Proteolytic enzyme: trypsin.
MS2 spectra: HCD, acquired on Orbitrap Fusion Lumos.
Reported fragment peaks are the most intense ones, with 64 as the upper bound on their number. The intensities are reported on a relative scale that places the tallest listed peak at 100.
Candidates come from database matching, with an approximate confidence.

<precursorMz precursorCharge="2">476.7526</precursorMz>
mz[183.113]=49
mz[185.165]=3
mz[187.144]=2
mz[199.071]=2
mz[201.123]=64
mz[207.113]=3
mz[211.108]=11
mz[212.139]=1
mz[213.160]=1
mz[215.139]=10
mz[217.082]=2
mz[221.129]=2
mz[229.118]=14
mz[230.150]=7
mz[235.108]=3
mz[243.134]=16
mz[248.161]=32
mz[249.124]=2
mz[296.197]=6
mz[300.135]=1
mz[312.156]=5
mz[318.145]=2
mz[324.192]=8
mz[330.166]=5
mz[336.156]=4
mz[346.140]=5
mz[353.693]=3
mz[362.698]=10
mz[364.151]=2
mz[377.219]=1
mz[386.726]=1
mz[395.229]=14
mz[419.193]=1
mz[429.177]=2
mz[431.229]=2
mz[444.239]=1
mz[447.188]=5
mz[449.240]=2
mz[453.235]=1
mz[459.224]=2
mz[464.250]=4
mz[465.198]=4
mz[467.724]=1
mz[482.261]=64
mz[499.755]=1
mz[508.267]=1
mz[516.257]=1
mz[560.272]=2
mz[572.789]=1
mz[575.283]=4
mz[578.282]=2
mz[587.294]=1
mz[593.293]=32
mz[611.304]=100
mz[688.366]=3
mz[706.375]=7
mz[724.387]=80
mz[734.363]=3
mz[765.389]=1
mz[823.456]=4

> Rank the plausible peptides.
EVIESFTK (secure, 99%)

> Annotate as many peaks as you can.
y2: 248.161
y3: 395.229
y4: 482.261
y5: 611.304
y6: 724.387
y6++: 362.698
y7: 823.456
b2: 229.118
y2-H2O: 230.150
y3-H2O: 377.219
y4-H2O: 464.250
y5-H2O: 593.293
y6-H2O: 706.375
y6-H2O++: 353.693
b2-H2O: 211.108
b3-H2O: 324.192
b4-H2O: 453.235
a2: 201.123
int VI-CO: 185.165
int ES-H2O: 199.071
int SF-CO: 207.113
int VI: 213.160
int IE-CO: 215.139
int ES: 217.082
int FT-CO: 221.129
int SF: 235.108
int IE: 243.134
int FT: 249.124
int IES-H2O: 312.156
int SFT-H2O: 318.145
int IES: 330.166
int SFT: 336.156
int ESF-H2O: 346.140
int ESF: 364.151
int ESFT: 465.198